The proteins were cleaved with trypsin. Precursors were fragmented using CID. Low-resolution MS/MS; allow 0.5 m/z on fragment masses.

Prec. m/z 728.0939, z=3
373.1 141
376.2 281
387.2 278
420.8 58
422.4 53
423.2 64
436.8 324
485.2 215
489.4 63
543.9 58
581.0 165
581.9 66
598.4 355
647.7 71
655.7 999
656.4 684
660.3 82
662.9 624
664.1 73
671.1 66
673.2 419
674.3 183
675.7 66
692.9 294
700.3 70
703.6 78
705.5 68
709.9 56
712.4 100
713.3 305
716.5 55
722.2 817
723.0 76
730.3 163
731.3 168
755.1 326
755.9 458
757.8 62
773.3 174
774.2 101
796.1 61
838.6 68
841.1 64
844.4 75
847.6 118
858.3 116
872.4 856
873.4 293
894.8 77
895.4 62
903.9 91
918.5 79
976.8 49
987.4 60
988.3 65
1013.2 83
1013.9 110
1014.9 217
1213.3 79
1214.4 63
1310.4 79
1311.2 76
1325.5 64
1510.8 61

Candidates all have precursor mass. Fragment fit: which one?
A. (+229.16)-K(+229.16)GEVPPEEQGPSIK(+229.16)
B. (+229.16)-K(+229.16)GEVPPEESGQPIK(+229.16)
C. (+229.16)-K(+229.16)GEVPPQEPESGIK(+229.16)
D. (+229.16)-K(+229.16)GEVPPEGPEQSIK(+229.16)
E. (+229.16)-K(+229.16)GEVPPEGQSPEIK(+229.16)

A, sequence (+229.16)-K(+229.16)GEVPPEEQGPSIK(+229.16). Matched b and y fragment ions: 20 for A, 17 for B, 14 for C, 16 for D and 15 for E.

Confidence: 0.99
Identified fragments:
y1: 376.2
b3 2+: 387.2
b4 2+: 436.8
b5 2+ or y7-H2O 2+: 485.2
b7 2+: 598.4
y10 2+: 655.7
b8 2+: 662.9
y4: 673.2
y4 13C: 674.3
y11 2+: 705.5
y5-H2O: 712.4
y5-NH3: 713.3
p-H2O 3+: 722.2
y5: 730.3
b10 2+: 755.1
b3: 773.3
b3 13C: 774.2
a4: 844.4
b12 2+: 847.6
y6: 858.3
b4: 872.4
b4 13C: 873.4
b13-H2O 2+: 894.8
b13 2+: 903.9
y7: 987.4